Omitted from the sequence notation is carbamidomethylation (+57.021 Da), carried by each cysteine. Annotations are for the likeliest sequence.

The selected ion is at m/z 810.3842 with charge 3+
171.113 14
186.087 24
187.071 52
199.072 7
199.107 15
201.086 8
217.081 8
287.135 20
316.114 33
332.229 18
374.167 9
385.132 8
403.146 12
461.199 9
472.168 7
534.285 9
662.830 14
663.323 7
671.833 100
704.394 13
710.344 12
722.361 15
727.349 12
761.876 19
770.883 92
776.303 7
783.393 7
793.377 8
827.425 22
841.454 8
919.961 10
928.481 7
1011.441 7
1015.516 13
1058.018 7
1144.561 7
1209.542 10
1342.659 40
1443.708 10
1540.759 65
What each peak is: y3 +GKK at 332.229, y5 +SD at 534.285, y7 +GI at 704.394, y8 +H at 841.454, y9 +S at 928.481, y10 +S at 1015.516, y11 +E at 1144.561, y13 +PT at 1342.659, y13^2 at 671.833, y14 +T at 1443.708, y14^2 at 722.361, y15 +P at 1540.759, y15^2 at 770.883, y16^2 +I at 827.425, y18^2 +GQ at 919.961, b2 +DA at 187.071, b3 +E at 316.114, b4 +S at 403.146, b8 at 776.303, y13-H2O^2 at 662.830, y13-NH3^2 at 663.323, y15-H2O^2 at 761.876, b4-H2O at 385.132, b5-H2O at 472.168, internal GI at 171.113, internal GQ at 186.087, internal ES-H2O at 199.072, internal PT at 199.107, internal AE at 201.086, internal ES at 217.081, internal TGQ at 287.135, internal STGQ at 374.167
Suggested sequence: DAESSTGQIPTPTESSHGISDGKK (firm, 99%)
Calculated monoisotopic mass: 2428.1354 Da
Precursor mass error: -1.9 ppm
Share of listed intensity explained: 91%
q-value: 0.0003
Precursor neutral mass: 2428.131 Da

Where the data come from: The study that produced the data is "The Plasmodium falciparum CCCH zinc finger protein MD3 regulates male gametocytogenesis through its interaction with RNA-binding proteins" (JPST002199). The sample: organism: Plasmodium falciparum. Peptides were produced with trypsin as the protease. Ion dissociation was performed by HCD.